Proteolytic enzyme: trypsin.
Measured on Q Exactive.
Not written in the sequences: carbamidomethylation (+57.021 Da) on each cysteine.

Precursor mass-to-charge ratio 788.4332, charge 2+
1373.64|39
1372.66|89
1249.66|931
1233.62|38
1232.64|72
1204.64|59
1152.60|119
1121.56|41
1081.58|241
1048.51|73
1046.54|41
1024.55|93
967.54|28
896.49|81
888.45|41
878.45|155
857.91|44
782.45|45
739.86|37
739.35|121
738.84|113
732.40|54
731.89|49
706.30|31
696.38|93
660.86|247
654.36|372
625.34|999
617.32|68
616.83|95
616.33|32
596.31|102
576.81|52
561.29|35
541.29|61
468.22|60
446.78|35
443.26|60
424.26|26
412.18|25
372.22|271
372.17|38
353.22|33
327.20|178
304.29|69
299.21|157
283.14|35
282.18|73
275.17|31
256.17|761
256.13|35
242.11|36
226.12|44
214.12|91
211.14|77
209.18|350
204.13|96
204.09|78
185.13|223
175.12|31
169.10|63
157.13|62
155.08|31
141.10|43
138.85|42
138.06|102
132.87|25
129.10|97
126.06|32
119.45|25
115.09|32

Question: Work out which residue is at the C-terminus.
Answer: Lysine [K].

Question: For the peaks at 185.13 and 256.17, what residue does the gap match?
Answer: The step is 71.04; alanine (A) has residue mass 71.04 and matches it.

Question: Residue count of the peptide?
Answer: 18 residues long.

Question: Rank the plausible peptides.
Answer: LAAAPAGGANKPNAPAGK
How sure: almost certain

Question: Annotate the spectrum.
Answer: y1-H2O (129.10), int AP-CO (141.10), a2 (157.13), int AP (169.10), b2 (185.13), y2 (204.13), int AAA (214.12), int PAG (226.12), b3 (256.17), y3 (275.17), int PNA (283.14), a4 (299.21), b4 (327.20), y4 (372.22), b5 (424.26), y5 (443.26), int PAGGAN (468.22), y12++ (541.29), y13++ (576.81), y14-NH3++ (616.83), y14++ (625.34), y7 (654.36), y15++ (660.86), y16++ (696.38), y17++ (731.89), y8 (782.45), y9 (896.49), y11 (1024.55), y12 (1081.58), y13 (1152.60), b14 (1204.64), y14-NH3 (1232.64), y14 (1249.66)

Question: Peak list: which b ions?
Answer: b2, b3, b4, b5 and b14.